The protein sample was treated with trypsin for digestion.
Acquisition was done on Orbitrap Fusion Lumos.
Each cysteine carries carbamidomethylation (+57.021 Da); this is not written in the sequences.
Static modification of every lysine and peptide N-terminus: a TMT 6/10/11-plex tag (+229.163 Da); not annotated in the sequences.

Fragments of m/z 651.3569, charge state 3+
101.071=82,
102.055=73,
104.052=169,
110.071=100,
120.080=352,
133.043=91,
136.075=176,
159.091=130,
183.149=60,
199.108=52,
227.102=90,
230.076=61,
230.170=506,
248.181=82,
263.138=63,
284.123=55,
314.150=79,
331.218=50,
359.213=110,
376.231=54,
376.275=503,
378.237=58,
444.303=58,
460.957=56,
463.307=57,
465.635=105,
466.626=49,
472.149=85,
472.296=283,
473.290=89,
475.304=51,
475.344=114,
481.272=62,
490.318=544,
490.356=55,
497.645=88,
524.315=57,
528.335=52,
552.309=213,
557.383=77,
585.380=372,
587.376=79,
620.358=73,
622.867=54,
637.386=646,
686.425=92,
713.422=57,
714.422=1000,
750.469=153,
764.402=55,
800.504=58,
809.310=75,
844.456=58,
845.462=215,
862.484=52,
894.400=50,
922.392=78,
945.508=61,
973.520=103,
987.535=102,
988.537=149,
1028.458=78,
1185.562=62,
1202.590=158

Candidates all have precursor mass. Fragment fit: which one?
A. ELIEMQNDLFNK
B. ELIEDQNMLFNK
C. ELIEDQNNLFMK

Choice A, ELIEMQNDLFNK. Series b and y, matched ions: 11 for A, 9 for B and 5 for C.

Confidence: secure
Fragment ions:
* 101.071 = immonium Q
* 102.055 = immonium E
* 104.052 = immonium M
* 120.080 = immonium F
* 230.076 = internal ND
* 230.170 = cleaved tag
* 331.218 = a1
* 359.213 = b1
* 376.275 = y1
* 444.303 = a2
* 472.296 = b2
* 473.290 = y2-NH3
* 481.272 = y6-H2O²⁺
* 490.318 = y2
* 557.383 = a3
* 585.380 = b3
* 620.358 = y3-NH3
* 637.386 = y3
* 686.425 = a4
* 714.422 = b4
* 750.469 = y4
* 845.462 = b5
* 973.520 = b6
* 1185.562 = b8-NH3
* 1202.590 = b8